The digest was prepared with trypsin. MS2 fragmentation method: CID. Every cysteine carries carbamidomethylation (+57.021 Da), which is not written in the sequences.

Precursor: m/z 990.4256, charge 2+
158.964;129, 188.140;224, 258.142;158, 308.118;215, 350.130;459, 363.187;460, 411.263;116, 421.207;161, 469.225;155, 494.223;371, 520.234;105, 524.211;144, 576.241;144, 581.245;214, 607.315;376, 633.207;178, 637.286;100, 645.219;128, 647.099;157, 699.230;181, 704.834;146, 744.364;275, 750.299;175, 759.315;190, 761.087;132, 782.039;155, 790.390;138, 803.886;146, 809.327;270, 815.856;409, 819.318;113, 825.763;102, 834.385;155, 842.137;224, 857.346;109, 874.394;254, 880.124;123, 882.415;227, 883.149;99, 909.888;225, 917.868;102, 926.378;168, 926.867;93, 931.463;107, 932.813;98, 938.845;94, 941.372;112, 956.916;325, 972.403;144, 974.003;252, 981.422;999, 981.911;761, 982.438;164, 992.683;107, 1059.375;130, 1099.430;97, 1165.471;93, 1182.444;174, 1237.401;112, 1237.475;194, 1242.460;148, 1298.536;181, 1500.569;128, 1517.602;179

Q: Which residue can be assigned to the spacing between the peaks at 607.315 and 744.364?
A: That is a gap of 137.049, so it matches histidine (H) (residue mass 137.059).

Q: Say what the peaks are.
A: y3 +SEK = 363.187 | y4 +M = 494.223 | y5 +I = 607.315 | y6 +H = 744.364 | y13 = 1517.602 | y13²⁺ = 759.315 | y14²⁺ +I = 815.856 | b3 +SFD = 350.130 | b5 +IG = 520.234 | b10 = 1099.430 | b14²⁺ = 809.327 | y2-H2O = 258.142 | y10-NH3 = 1165.471 | y13-NH3 = 1500.569 | y13-H2O²⁺ = 750.299 | precursor-H2O²⁺ = 981.422 | precursor-NH3²⁺ = 981.911

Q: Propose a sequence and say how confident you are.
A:
- SFDIGYDGEDHHIMSEK: confident